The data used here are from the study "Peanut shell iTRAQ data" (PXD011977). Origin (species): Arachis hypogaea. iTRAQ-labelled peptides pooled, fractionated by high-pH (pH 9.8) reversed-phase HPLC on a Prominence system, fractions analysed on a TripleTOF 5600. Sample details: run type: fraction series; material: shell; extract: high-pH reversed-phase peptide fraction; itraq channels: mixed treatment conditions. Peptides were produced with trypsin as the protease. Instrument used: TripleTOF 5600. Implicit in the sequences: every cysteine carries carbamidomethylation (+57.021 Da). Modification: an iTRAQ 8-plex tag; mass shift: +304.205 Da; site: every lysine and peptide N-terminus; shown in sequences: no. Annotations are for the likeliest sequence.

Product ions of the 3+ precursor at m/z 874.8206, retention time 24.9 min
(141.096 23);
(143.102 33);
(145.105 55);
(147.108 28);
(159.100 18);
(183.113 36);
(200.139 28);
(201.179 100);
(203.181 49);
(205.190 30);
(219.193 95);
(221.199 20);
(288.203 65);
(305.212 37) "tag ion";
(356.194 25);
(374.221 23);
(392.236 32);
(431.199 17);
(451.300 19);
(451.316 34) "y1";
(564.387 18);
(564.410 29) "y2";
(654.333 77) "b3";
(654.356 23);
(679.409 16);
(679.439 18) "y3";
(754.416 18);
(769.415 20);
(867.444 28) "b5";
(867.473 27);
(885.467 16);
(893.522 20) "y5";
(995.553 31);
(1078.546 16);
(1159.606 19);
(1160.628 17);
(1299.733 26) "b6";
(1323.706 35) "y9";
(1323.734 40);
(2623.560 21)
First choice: SFDVNKPGFEVDDIK, 99%
Mods: only the fixed ones | Elemental formula: C98[13C]21H188N27[15N]3O35 | Cleavages seen: 7 of 14 | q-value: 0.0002